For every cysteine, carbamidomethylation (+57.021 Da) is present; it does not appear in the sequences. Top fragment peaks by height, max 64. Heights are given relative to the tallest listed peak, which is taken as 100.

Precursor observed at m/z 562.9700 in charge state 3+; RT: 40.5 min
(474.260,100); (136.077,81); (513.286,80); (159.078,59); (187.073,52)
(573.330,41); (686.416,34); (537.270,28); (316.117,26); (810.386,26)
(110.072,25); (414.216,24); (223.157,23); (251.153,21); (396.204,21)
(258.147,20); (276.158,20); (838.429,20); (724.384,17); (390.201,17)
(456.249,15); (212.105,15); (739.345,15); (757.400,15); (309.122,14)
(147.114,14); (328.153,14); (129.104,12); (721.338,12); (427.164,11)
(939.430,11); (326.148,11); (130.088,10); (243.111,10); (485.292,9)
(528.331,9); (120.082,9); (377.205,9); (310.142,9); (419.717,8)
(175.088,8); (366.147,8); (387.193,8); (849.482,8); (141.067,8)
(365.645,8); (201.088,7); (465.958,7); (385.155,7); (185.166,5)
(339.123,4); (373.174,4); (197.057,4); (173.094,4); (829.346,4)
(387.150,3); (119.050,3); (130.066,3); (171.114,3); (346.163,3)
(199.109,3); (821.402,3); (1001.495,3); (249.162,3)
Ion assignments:
| m/z | ion |
|---|---|
| 474.260 | y4 |
| 136.077 | immonium Y |
| 513.286 | b4 |
| 573.330 | y5 |
| 686.416 | y6 |
| 110.072 | immonium H |
| 414.216 | b3 |
| 223.157 | a2 |
| 251.153 | b2 |
| 396.204 | b3-H2O |
| 258.147 | y2-H2O |
| 276.158 | y2 |
| 838.429 | b7 |
| 724.384 | b6 |
| 456.249 | y4-H2O |
| 212.105 | int. PN |
| 147.114 | y1 |
| 328.153 | int. PTE |
| 129.104 | y1-H2O |
| 326.148 | int. PNN |
| 130.088 | y1-NH3 |
| 485.292 | a4 |
| 377.205 | y3 |
| 310.142 | int. PTE-H2O |
| 419.717 | b7++ |
| 849.482 | y7 |
| 171.114 | int. PT-CO |
| 199.109 | int. PT |
| 821.402 | b7-NH3 |
| 1001.495 | b8 |
Proposed peptide: HIYVPNNYLVPTEK
Confidence: 0.99
PTMs: none | Calculated mass: 1685.8777 Da | Share of listed intensity explained: 62% | Protein match: Centriolar and ciliogenesis-associated protein HYLS1 (HYLS1, Q96M11) | Residues: 257-270

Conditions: Species sampled: Homo sapiens. Fragmentation technique: HCD.